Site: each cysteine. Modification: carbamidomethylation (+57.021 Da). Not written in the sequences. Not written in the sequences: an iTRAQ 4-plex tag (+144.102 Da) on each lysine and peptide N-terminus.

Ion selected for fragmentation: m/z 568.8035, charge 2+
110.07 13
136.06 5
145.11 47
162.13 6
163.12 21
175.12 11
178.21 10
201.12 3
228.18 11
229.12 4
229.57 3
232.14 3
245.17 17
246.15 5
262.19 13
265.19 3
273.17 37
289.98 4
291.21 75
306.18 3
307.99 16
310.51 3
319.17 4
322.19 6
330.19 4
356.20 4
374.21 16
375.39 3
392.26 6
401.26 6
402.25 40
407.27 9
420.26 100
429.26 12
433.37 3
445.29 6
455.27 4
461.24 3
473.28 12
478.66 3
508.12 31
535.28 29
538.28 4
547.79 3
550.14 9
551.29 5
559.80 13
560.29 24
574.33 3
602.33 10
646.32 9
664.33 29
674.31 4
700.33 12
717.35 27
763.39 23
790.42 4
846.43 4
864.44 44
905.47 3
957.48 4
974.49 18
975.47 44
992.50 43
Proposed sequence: QTVEDEK, probability 0.99
Modified residues: only the fixed ones
Elemental formula: C42[13C]6H81N11[15N]2O18
Monoisotopic mass: 1135.5965 Da
Backbone bonds with an ion: 6 of 6
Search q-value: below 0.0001
Neutral mass: 1135.592 Da
Interpreted peaks: {"420.26": "y2", "291.21": "y1", "145.11": "intact tag", "864.44": "y6", "402.25": "y2-H2O", "273.17": "b1", "535.28": "y3", "664.33": "y4", "717.35": "b5", "560.29": "precursor-NH3^2+", "763.39": "y5", "245.17": "a1", "374.21": "b2", "559.80": "precursor-H2O^2+", "700.33": "b5-NH3", "473.28": "b3", "602.33": "b4", "646.32": "y4-H2O", "445.29": "a3", "846.43": "y6-H2O", "229.12": "internal VE", "356.20": "b2-H2O", "455.27": "b3-H2O", "574.33": "a4", "201.12": "internal TV"}

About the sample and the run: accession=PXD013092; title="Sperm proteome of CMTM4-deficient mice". Biological source: Mus musculus. Sample conditions: material: sperm; itraq mix: Cmtm4 knockout and wild type. Protease used: trypsin. Spectra were acquired on Q Exactive.